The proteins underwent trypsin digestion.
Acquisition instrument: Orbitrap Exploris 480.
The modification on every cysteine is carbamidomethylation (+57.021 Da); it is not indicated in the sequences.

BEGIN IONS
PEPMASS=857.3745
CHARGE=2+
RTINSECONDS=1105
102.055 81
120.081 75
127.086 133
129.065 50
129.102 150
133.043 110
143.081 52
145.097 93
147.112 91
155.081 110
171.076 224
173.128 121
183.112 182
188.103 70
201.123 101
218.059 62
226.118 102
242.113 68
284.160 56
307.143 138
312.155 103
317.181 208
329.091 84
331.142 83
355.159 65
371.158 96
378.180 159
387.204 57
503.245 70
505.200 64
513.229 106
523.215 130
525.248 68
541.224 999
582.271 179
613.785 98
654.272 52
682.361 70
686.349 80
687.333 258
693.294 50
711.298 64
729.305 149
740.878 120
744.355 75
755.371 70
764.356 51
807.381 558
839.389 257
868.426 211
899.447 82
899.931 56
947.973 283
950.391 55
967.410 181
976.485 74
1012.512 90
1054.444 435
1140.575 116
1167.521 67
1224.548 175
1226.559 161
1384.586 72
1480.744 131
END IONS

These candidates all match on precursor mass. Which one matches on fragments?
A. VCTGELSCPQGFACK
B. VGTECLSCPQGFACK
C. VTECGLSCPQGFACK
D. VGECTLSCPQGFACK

C; VTECGLSCPQGFACK. Looking at matched b and y ions, we get 9 for A, 9 for B, 12 for C and 9 for D.

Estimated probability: 99%
Identified fragments: {"147.112": "y1", "307.143": "y2", "378.180": "y3", "525.248": "y4", "582.271": "y5", "807.381": "y7", "967.410": "y8", "1054.444": "y9", "1167.521": "y10", "1224.548": "y11", "1384.586": "y12", "201.123": "b2", "129.102": "y1-H2O", "693.294": "y6-NH3", "950.391": "y8-NH3", "183.112": "b2-H2O", "312.155": "b3-H2O", "173.128": "a2", "331.142": "int. CGL", "102.055": "immonium E", "120.081": "immonium F", "133.043": "immonium C(cam)"}